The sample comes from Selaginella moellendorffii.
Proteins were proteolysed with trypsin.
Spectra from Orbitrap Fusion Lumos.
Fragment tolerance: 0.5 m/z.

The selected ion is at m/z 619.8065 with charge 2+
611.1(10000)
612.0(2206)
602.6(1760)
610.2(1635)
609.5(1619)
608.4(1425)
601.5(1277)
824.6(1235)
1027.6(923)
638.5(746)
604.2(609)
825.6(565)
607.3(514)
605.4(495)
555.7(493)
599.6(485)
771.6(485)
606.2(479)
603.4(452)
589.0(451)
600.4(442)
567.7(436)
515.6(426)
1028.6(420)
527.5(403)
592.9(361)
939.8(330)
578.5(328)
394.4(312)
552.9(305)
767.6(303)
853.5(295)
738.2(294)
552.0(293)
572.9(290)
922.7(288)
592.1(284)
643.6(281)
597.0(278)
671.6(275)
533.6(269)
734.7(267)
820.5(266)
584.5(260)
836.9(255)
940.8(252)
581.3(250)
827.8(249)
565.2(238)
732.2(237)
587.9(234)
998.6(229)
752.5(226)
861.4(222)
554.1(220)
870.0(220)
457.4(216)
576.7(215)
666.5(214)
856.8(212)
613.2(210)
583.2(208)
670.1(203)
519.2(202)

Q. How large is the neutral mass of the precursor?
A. 1237.598 Da, the result of (m/z minus 1.00728) times 2.

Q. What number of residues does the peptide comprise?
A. The peptide is 10 residues long.

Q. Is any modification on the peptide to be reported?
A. No, none.

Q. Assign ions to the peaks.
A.
y5+ 638.5
y6+ +W 824.6
b5+ 601.5
parent-H2O++ 611.1
y6+ iso1 825.6

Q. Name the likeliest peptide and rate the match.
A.
#1 EGIDWAEYKK	probable